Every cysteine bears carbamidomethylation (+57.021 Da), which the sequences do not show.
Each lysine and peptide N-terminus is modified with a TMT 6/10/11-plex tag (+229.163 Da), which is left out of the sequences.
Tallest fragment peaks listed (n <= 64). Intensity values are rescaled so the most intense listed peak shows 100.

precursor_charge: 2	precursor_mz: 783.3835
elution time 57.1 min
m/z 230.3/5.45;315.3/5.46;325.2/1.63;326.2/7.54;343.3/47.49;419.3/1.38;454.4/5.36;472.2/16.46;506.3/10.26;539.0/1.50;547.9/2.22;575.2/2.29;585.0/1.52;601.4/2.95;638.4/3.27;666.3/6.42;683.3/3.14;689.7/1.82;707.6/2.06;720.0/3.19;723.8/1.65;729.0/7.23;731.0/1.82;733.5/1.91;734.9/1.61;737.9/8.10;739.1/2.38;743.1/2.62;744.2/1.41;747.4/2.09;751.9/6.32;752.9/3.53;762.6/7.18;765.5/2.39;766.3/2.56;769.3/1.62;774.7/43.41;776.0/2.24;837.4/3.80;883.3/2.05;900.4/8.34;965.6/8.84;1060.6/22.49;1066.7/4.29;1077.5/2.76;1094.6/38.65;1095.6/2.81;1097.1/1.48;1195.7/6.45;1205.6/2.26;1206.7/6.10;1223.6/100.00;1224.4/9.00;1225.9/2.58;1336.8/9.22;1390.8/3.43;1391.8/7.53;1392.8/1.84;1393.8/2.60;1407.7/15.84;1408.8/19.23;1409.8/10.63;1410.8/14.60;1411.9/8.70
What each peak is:
1223.6	y10
343.3	y3 or b1
774.7	p-H2O++
1094.6	b7
1060.6	y9
472.2	y4
506.3	b2
1224.4	y10 iso1
965.6	b6
900.4	y8
326.2	y3-NH3
1391.8	b10
762.6	b4-H2O
1195.7	a8
666.3	b3
315.3	a1
454.4	y4-H2O
837.4	b5
638.4	a3
601.4	y5
1095.6	b7 iso1
1077.5	b7-NH3
883.3	y8-NH3
1392.8	b10 iso1
325.2	y3-H2O
Candidate: LYCNGQEEPAR
Certainty: 99%
Modified residues: only the fixed ones; Formula: C63[13C]4H105N18[15N]O22S; Theoretical neutral mass: 1564.7507 Da; Error: +1.1 ppm; Share of listed intensity explained: 68%; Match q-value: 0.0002; Protein's organism: Paratrimastix pyriformis; Measured neutral mass: 1564.752 Da; Stretches of unproven order: N4-G5, E8-A10

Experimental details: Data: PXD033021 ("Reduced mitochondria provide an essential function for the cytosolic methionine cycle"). This sample is of Paratrimastix pyriformis origin. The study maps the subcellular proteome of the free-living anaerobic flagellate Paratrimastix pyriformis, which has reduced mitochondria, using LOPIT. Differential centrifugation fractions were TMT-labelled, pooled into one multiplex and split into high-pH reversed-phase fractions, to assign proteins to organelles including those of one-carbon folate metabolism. The sample: material: cells; tmt channels: differential centrifugation subcellular fractions (LOPIT). Proteins were subjected to digestion with trypsin. Setup: Orbitrap Fusion, CID. Fragment masses are of low resolution, good to about 0.5 m/z.